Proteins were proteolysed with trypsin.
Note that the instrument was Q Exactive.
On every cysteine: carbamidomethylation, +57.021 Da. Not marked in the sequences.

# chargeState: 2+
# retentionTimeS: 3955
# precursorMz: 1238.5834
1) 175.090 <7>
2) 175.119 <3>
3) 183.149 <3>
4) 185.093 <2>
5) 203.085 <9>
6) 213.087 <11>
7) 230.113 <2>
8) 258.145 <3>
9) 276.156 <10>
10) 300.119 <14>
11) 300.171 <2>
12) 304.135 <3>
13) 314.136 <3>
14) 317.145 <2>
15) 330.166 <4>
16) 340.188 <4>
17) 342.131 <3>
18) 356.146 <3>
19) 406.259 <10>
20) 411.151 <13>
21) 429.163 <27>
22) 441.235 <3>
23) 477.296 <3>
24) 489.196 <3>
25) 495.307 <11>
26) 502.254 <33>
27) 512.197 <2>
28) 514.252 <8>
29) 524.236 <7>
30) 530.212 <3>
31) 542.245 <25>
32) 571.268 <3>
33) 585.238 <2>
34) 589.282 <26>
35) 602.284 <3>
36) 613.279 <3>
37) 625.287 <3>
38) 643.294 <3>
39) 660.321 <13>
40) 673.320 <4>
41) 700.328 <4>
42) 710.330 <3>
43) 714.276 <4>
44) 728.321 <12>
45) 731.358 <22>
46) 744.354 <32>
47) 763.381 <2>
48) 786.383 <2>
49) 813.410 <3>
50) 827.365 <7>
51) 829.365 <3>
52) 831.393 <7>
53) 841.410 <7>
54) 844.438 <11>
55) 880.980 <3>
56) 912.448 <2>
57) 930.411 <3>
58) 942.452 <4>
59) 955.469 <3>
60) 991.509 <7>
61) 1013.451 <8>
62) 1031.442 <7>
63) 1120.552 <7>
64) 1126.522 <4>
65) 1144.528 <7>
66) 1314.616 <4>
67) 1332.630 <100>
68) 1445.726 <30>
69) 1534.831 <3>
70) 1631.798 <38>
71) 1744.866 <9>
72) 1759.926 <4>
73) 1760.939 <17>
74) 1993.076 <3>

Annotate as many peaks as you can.
1332.630 y(12) | 1631.798 y(14) | 502.254 y(4) | 1445.726 y(13) | 429.163 int PDSE | 589.282 y(5) | 542.245 int PDSEI | 731.358 y(7) | 300.119 int PDS | 660.321 y(6) | 728.321 int PDSEIW | 213.087 int PD | 844.438 y(8) | 276.156 y(2) | 203.085 b(2) | 1744.866 y(15) | 1013.451 b(9)-H2O | 991.509 y(9) | 827.365 b(8)-H2O | 1031.442 b(9) | 1144.528 b(10) | 1120.552 y(10) | 175.090 a(2) | 714.276 b(7)-H2O | 1126.522 b(10)-H2O | 1314.616 y(12)-H2O | 673.320 int PDEFLA | 330.166 int SEI | 602.284 int PDEFL | 314.136 int TPD | 489.196 int PDEF | 258.145 y(2)-H2O | 342.131 int PDE | 643.294 y(6)-NH3 | 304.135 b(3) | 571.268 y(5)-H2O | 356.146 int PEE | 585.238 b(6)-H2O | 300.171 int IW | 185.093 int SP | 230.113 int AAS

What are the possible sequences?
  AMTPDSEIWLPDEFLAASPEEK | 99%

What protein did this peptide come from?
Uncharacterized protein (MXAN_0339, Q1DFG0), residues 152 to 173.